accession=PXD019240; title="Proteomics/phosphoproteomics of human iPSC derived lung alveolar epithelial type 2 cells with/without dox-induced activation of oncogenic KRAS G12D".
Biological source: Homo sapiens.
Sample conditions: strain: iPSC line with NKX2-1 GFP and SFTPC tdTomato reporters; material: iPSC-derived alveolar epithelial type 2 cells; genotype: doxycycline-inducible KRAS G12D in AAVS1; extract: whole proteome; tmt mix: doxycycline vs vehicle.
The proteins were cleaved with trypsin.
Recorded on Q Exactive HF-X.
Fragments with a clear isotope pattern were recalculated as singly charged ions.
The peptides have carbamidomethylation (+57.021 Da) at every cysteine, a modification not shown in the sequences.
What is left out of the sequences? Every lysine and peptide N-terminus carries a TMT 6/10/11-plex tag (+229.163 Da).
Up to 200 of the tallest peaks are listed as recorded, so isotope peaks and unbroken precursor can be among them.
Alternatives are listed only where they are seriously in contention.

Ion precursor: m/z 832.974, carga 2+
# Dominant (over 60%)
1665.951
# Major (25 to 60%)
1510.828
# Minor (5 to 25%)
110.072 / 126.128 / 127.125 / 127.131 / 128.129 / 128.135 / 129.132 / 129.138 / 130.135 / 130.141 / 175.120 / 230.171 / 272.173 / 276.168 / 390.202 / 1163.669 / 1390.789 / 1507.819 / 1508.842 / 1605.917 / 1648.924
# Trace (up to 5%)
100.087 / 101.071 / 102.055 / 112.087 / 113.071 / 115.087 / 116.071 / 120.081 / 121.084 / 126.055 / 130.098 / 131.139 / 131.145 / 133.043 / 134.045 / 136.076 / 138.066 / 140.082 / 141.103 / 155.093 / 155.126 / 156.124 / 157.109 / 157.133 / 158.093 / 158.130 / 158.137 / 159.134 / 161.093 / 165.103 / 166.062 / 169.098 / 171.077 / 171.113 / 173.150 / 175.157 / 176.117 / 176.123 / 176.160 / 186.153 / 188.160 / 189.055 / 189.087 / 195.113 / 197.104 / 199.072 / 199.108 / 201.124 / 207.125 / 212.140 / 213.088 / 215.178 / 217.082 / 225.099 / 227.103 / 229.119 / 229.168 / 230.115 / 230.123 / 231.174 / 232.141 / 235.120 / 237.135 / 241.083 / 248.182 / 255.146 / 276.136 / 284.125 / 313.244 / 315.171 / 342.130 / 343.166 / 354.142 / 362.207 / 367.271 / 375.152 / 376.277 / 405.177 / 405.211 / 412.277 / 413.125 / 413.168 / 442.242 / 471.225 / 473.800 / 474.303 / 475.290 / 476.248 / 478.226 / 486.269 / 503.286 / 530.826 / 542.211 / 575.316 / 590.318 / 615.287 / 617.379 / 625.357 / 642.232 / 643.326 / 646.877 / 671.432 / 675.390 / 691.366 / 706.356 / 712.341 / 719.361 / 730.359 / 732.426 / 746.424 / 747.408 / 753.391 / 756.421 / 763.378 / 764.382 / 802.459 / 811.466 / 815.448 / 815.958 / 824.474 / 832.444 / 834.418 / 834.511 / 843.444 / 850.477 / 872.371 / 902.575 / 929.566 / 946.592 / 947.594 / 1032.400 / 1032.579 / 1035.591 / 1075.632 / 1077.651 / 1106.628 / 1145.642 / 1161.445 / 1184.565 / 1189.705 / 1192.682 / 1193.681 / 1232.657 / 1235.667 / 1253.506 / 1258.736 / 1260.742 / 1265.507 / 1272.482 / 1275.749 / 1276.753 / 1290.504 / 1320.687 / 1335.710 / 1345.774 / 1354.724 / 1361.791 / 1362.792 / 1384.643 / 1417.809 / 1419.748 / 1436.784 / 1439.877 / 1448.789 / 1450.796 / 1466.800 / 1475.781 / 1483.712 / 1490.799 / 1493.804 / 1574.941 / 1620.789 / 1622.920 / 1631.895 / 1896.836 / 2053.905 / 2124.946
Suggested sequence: CISELKAETR
Conf.: 99%
Chemical formula: C65[13C]8H127N17[15N]2O22S | Explained intensity: 44% | Backbone bonds with an ion: 8 of 9 | Protein match: Nuclear mitotic apparatus protein 1 (NUMA1, Q14980) | Residues: 735-744 | Order not shown by the fragments: L5-K6
Interpreted peaks: 129.13 (reporter); 127.13 (reporter); 128.13 (reporter); 126.13 (reporter); 127.13 (reporter); 230.17 (intact tag); 130.14 (reporter); 130.14 (reporter); 129.14 (reporter); 175.12 (y_1); 276.17 (y_2); 128.14 (reporter); 390.20 (b_1); 362.21 (a_1); 1189.71 (b_6); 719.36 (b_4); 503.29 (b_2); 1260.74 (b_7); 231.17 (intact tag 13C); 112.09 (imm(R-NH3)); 475.29 (a_2); 158.09 (y_1-NH3); 476.25 (y_4); 176.12 (y_1 13C); 590.32 (b_3); 131.14 (reporter); 1145.64 (y_8-NH3); 1075.63 (y_7); 946.59 (y_6); 131.15 (reporter); 102.06 (imm(E)); 157.11 (y_1-H2O); 691.37 (a_4); 133.04 (imm(C(cam))); 1275.75 (y_9); 473.80 (y_6^2); 929.57 (y_6-NH3); 405.21 (y_3)